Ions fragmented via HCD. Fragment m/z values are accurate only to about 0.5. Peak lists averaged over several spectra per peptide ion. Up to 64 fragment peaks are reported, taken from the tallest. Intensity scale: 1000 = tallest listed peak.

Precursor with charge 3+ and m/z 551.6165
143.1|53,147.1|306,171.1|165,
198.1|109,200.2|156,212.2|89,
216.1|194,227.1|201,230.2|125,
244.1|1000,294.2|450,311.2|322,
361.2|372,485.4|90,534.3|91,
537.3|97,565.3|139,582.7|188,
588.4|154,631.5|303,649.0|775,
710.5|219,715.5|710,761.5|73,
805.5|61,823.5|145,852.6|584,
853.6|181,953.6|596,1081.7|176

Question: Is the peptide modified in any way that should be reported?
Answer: Modifications to report: none.

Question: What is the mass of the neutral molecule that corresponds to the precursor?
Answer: Subtract 1.00728 from the m/z and multiply the result by 3: 1651.828 Da.

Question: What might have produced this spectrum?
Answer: ENINTQTHQLIDAR
Estimated confidence: very strong

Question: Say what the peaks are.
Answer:
| m/z | ion |
|---|---|
| 216.1 | a2 |
| 227.1 | b2-NH3 |
| 244.1 | b2 |
| 294.2 | y5++ |
| 361.2 | y3 |
| 649.0 | y11++ |
| 715.5 | y6 |
| 852.6 | y7 |
| 853.6 | y7 13C |
| 953.6 | y8 |
| 1081.7 | y9 |

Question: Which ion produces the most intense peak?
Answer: m/z 244.1 is labelled b2, which refers to the first 2 residues (EN), charge 1+.